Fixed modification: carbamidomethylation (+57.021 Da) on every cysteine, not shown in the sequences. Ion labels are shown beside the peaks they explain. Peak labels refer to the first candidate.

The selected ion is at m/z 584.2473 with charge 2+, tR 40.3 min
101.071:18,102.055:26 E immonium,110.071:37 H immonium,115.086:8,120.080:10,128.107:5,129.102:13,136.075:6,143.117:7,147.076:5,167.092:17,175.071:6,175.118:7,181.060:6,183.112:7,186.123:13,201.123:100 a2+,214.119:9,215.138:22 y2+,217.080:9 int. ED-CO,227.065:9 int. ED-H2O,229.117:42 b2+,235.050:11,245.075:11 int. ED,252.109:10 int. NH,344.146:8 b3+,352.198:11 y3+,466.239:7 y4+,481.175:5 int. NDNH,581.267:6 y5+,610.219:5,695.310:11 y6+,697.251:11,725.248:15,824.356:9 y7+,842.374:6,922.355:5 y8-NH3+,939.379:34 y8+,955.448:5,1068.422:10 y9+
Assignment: VEDENDNHPV
Reliability: very high
Other contenders: -
Modified residues: none | Molecular formula: C47H70N14O21 | Backbone bonds with an ion: 8 of 9 | Neutral mass: 1166.480 Da | Peptide ends: one end was not made by the enzyme

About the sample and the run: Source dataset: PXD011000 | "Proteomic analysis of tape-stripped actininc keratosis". Biological source: Homo sapiens. The sample: material: tape-stripped skin stratum corneum; clinical group: normal skin. Protease for the digest: trypsin. Tandem mass spectra were obtained on Q Exactive by means of HCD fragmentation.